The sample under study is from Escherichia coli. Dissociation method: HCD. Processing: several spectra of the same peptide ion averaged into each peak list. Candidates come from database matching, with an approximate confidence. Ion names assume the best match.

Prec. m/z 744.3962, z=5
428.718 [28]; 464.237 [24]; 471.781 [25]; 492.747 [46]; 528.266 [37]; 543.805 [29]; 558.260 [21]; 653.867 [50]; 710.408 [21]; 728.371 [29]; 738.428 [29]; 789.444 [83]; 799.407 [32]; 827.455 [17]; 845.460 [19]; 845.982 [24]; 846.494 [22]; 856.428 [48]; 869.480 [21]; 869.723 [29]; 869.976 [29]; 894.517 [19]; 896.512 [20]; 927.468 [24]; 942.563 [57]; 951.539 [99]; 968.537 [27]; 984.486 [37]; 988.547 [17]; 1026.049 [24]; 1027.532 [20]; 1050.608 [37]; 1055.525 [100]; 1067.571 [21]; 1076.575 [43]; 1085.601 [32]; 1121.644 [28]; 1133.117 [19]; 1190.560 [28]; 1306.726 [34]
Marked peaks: y7 738.428 | y9 +GV 894.517 | y10 +G 951.539 | y11 +V 1050.608 | y12 +A 1121.644 | y15 +GGA 1306.726 | y15(2+) 653.867 | y16(2+) +L 710.408 | y18(2+) +GT 789.444 | y19(2+) +L 845.982 | y20(2+) +T 896.512 | y22(2+) +GS 968.537 | y23(2+) +D 1026.049 | y24(2+) +T 1076.575 | y25(2+) +L 1133.117 | y24-H2O(2+) 1067.571 | y19(2+) iso1 846.494
Candidates, best first:
* DRN[+0.9840]TAIGAGAGALGGAVLTDGSTLGTLGGAAVGGVIGHQVGK, strong, 90%
Elemental formula: C157H265N49O55
Monoisotopic mass: 3716.9446 Da
Stretches of unproven order: D1-V17, G21-S22, G25-T26, G28-A30, G34-V35, I36-K42